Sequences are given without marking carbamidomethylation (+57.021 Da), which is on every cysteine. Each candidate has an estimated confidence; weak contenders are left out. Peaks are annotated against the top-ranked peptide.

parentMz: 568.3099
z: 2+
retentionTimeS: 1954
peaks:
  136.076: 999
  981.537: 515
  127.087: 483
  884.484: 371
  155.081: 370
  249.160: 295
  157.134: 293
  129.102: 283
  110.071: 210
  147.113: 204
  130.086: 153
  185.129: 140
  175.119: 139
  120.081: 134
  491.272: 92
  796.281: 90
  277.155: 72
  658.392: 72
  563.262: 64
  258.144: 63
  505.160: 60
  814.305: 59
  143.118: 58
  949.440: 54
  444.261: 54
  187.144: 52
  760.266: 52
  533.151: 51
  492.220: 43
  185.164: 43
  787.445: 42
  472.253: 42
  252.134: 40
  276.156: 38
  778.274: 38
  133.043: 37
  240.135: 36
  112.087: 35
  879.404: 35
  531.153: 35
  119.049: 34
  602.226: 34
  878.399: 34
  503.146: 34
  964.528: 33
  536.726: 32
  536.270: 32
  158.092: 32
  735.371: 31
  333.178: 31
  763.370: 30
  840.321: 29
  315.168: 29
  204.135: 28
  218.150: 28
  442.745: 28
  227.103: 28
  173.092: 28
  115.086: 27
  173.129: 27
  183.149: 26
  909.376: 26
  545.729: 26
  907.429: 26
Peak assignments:
- 175.119: y1
- 444.261: y4
- 658.392: y6
- 884.484: y8
- 442.745: y8^2+
- 981.537: y9
- 491.272: y9^2+
- 155.081: b2
- 252.134: b3
- 158.092: y1-NH3
- 127.087: a2
- 112.087: imm(R-NH3)
First choice: GPPPETLPTAR [99%]
Mods: none
Precursor error: +1.7 ppm
Bonds covered: 5 of 10
Source protein: Brevican (BCAN, G1U8W5)
Location: 362-372
Taxon: Oryctolagus cuniculus
Observed mass: 1134.605 Da

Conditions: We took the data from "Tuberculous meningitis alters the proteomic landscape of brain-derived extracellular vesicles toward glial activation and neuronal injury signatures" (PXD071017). Organism: Oryctolagus cuniculus. Sample conditions: material: brain-derived extracellular vesicles. Digestion of the proteins employed trypsin. Analysis was carried out on Orbitrap Exploris 240.